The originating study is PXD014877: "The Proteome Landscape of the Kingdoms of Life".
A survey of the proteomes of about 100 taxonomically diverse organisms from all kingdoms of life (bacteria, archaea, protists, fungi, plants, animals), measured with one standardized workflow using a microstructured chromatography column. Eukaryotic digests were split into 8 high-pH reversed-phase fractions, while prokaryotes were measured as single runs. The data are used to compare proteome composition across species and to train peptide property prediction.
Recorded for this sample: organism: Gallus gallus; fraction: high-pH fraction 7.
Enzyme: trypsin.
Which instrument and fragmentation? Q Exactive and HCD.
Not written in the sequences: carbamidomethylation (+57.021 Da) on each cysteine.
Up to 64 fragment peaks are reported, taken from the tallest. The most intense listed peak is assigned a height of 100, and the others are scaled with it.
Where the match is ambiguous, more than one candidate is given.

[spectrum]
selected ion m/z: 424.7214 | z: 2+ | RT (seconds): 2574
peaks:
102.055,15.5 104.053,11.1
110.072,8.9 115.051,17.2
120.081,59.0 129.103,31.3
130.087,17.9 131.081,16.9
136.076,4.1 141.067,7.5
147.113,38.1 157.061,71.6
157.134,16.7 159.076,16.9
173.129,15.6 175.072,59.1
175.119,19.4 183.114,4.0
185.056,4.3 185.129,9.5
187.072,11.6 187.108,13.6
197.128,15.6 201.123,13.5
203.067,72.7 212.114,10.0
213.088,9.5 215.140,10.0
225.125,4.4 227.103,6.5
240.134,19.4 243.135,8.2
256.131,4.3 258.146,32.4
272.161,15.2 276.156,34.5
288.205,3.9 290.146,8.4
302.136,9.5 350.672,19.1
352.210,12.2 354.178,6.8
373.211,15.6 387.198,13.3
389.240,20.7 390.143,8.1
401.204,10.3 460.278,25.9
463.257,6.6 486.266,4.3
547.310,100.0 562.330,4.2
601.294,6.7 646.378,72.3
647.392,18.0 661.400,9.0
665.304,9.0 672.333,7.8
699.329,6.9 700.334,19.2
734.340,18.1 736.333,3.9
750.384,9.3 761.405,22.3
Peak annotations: 147.113 y1, 276.156 y2, 389.240 y3, 460.278 y4, 547.310 y5, 646.378 y6, 761.405 y7, 203.067 b2, 302.136 b3, 129.103 y1-H2O, 130.087 y1-NH3, 258.146 y2-H2O, 185.056 b2-H2O, 175.072 a2, 131.081 internal-SA-CO, 141.067 internal-SA-H2O, 157.134 internal-AL-CO, 159.076 internal-SA, 185.129 internal-AL, 187.108 internal-VS, 215.140 internal-LE-CO, 225.125 internal-LE-H2O, 243.135 internal-LE, 272.161 internal-SAL, 401.204 internal-SALE, 102.055 immonium E
Possible identities: {"SDVSALEK": "55%", "SDVSAIEK": "40%"}
Measured neutral mass: 847.428 Da